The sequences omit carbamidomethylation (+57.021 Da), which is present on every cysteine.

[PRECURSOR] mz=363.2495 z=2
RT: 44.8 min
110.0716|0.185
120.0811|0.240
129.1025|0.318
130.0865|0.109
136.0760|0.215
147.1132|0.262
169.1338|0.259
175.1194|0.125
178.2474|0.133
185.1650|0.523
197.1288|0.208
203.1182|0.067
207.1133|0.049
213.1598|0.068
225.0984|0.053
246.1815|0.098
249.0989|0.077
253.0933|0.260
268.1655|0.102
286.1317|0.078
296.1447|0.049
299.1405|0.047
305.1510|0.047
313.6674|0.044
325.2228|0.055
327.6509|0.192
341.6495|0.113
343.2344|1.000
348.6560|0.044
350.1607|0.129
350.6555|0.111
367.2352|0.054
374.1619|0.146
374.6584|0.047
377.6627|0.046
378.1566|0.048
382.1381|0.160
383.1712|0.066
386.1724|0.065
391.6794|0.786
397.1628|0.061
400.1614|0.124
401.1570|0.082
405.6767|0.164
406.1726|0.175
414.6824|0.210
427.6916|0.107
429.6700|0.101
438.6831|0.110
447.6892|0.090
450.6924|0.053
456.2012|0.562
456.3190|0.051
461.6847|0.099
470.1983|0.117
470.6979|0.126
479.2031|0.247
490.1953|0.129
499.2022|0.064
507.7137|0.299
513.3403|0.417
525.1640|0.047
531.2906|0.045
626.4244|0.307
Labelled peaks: 147.1132: y1 +K | 246.1815: y2 +V | 343.2344: y3 +P | 456.3190: y4 +L | 513.3403: y5 +G | 626.4244: y6 +L | 213.1598: b2 +VL | 129.1025: y1-H2O | 130.0865: y1-NH3 | 325.2228: y3-H2O | 185.1650: a2 | 268.1655: internal GLP | 367.2352: internal GLPV
ID: VLGLPVK, confident
Modified residues: none | Calculated mass: 724.4847 Da | Error: -0.4 ppm | Intensity explained: 32% | Backbone bonds with an ion: 6 of 6 | Neutral mass: 724.484 Da

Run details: The material is from Moorella thermoacetica ATCC 39073. Conditions of this sample: strain: ATCC 39073. Protein cleavage by trypsin. Recorded with HCD fragmentation (instrument: Orbitrap Fusion Lumos).